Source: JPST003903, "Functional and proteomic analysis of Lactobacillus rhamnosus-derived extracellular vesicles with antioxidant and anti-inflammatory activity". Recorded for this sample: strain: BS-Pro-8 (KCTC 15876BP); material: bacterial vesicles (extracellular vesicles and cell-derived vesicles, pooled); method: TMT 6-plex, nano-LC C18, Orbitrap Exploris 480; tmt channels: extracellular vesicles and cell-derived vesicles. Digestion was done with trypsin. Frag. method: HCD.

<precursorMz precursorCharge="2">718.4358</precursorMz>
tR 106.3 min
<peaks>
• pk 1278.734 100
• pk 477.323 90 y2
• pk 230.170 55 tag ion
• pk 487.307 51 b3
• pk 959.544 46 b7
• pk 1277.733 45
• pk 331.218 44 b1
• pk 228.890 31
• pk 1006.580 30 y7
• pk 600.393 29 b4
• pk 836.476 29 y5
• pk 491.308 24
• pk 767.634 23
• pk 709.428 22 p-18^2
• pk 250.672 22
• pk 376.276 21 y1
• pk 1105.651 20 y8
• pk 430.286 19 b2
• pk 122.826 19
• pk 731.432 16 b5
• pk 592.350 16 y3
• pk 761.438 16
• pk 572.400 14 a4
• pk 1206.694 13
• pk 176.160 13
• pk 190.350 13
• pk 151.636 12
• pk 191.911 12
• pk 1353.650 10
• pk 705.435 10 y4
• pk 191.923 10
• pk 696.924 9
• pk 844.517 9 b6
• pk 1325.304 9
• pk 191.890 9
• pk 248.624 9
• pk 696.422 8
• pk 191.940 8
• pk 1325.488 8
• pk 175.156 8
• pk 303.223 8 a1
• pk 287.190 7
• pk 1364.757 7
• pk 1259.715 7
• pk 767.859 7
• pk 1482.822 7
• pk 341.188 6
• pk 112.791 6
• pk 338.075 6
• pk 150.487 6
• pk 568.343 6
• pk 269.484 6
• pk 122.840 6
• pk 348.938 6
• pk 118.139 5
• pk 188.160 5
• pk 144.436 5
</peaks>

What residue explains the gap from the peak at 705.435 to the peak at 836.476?
The two peaks differ by 131.041; this matches methionine (M), residue mass 131.040.

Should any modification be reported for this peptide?
Yes. Modification list: a TMT 6/10/11-plex tag on the N-terminus and a TMT 6/10/11-plex tag on K9.

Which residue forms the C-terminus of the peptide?
K, that is, lysine.

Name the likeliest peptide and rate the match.
* [+229.1629]-TVGIMLDTK[+229.1629] | 0.99